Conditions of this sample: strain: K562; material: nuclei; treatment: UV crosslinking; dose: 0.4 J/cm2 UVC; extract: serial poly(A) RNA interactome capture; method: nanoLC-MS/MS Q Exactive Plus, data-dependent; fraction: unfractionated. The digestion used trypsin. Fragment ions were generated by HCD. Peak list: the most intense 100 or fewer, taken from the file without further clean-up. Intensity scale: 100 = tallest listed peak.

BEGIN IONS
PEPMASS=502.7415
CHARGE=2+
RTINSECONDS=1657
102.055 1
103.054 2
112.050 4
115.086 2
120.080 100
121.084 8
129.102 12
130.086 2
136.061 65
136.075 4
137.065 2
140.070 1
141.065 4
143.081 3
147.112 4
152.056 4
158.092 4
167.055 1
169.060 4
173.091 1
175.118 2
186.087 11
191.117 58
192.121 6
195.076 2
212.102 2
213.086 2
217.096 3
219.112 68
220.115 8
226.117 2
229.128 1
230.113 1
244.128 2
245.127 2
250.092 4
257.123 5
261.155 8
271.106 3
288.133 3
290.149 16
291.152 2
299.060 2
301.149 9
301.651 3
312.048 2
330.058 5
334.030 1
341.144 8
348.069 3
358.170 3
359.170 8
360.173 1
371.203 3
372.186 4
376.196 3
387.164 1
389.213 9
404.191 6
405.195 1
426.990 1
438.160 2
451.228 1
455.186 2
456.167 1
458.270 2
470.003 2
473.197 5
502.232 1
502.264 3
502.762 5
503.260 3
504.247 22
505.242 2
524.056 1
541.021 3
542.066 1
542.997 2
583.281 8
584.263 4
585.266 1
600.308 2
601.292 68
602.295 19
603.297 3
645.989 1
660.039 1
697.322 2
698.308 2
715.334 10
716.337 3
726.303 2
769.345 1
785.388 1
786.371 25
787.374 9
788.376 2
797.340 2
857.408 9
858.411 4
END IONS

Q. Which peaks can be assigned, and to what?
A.
y1	147.112
y2	261.155
y3	389.213
y5	601.292
y5^2	301.149
y6	715.334
y6^2	358.170
y7	786.371
y8	857.408
b2	219.112
b3	290.149
b4	404.191
y1-H2O	129.102
y1-NH3	130.086
y2-NH3	244.128
y3-H2O	371.203
y3-NH3	372.186
y5-NH3	584.263
y6-NH3	698.308
y7-NH3	769.345
b4-NH3	387.164
a2	191.117
a4	376.196
internal AA-CO	115.086
internal AA	143.081
internal AN-CO	158.092
internal AN	186.087
internal NP	212.102
internal PN[Deamidated]	213.086
internal AAN	257.123
internal PN[Deamidated]Q	341.144
internal NPN[Deamidated]Q	455.186
Imm-F	120.080
Imm-F 13C	121.084
a2 13C	192.121
b2 13C	220.115
b3 13C	291.152
y5^2 13C	301.651
b4 13C	405.195
y5-NH3 13C	585.266
y5 13C	602.295
y5 13C2	603.297
y6 13C	716.337
y7 13C	787.374
y7 13C2	788.376
y8 13C	858.411

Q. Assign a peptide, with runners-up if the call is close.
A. FAANPN[Deamidated]QNK [very high]

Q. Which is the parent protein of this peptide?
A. ELAV-like protein 1 (ELAVL1, Q15717), residues 183 to 191.

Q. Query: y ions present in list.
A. y1, y2, y3, y5, y6, y7 and y8.

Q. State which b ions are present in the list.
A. b2, b3 and b4.